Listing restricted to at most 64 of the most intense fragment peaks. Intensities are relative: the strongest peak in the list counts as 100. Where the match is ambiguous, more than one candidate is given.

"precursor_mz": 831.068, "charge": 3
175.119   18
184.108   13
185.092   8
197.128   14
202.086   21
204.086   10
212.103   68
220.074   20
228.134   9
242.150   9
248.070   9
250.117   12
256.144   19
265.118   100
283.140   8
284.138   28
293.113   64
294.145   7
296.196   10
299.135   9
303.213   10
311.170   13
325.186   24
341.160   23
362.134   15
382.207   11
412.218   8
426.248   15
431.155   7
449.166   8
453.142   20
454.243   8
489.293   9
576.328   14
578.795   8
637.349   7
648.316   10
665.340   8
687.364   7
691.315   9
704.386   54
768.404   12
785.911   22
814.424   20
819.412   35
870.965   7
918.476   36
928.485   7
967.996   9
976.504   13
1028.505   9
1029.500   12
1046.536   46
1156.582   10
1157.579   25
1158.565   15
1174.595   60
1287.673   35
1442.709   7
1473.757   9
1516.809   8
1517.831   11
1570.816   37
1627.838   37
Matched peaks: y2 303.213; y3 489.293; y4 576.328; y5 704.386; y6 819.412; y7 918.476; y8 1046.536; y9 1174.595; y10 1287.673; y11 1473.757; y12 1570.816; y12++ 785.911; y13 1627.838; y13++ 814.424; y14++ 870.965; y16++ 976.504; b2 293.113; b3 453.142; y5-NH3 687.364; y8-NH3 1029.500; y9-H2O 1156.582; y9-NH3 1157.579; y9-H2O++ 578.795; y16-NH3++ 967.996; a2 265.118; internal-PN-CO 184.108; internal-SP 185.092; internal-PN 212.103; internal-C(cam)S-CO 220.074; internal-NL 228.134; internal-IQ 242.150; internal-C(cam)S 248.070; internal-PW-CO 256.144; internal-PW 284.138; internal-SPN 299.135; internal-PNL 325.186; internal-GPW 341.160; internal-PNLG 382.207; internal-SPNL 412.218; internal-LGPW 454.243; internal-PNLGPW 665.340
Proposed peptide: YEC(cam)SPNLGPWIQQVDQSWRK (almost certain)
Modified residues: carbamidomethylation on C3; Molecular formula: C111H163N31O33S; Calculated mass: 2490.1750 Da; Matched intensity: 79%; Backbone bonds with an ion: 16 of 19; Protein: Folate receptor alpha (FOLR1, P15328); Precursor neutral mass: 2490.182 Da; Cleavage: one end was not made by the enzyme

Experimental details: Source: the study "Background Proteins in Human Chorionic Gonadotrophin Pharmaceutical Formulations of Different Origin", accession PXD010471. This one is from Homo sapiens. The peptides come from proteins digested with trypsin. Instrument: Q Exactive, HCD.